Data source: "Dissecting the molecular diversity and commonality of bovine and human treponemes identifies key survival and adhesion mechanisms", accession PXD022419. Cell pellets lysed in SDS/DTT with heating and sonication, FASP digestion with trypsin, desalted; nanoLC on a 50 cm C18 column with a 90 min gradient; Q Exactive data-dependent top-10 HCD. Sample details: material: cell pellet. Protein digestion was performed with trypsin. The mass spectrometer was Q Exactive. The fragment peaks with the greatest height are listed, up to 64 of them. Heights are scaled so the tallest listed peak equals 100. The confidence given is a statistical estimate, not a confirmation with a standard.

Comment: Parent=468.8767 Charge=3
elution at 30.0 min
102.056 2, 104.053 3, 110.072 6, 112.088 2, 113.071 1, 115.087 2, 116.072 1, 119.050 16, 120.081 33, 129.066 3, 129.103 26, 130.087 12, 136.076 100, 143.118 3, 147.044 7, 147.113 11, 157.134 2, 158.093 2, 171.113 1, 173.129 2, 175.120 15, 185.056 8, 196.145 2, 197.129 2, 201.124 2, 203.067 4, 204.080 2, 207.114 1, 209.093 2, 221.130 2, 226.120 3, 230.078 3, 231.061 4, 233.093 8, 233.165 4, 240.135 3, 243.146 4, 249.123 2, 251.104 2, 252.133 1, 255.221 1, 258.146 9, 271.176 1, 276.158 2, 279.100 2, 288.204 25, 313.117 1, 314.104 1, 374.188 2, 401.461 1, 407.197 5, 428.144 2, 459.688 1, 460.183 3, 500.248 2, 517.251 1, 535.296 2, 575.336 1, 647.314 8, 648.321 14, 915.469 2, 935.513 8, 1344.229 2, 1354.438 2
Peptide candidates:
1. YDDNTFNKMEK (very high)
Calculated monoisotopic mass: 1403.6027 Da
Error: +3.9 ppm
Explained intensity: 56%
Cleavages seen: 5 of 10
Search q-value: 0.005
Neutral mass: 1403.608 Da
Peak identities:
imm E 102.056
imm M 104.053
imm F 120.081
y1-H2O 129.103
y1-NH3 130.087
imm Y 136.076
y1 147.113
internal-DD-CO 203.067
internal-TF-CO 221.130
internal-DN 230.078
internal-DD 231.061
internal-NK 243.146
internal-TF 249.123
a2 251.104
y2-H2O 258.146
y2 276.158
b2 279.100
internal-NKM 374.188
y3 407.197
y4 535.296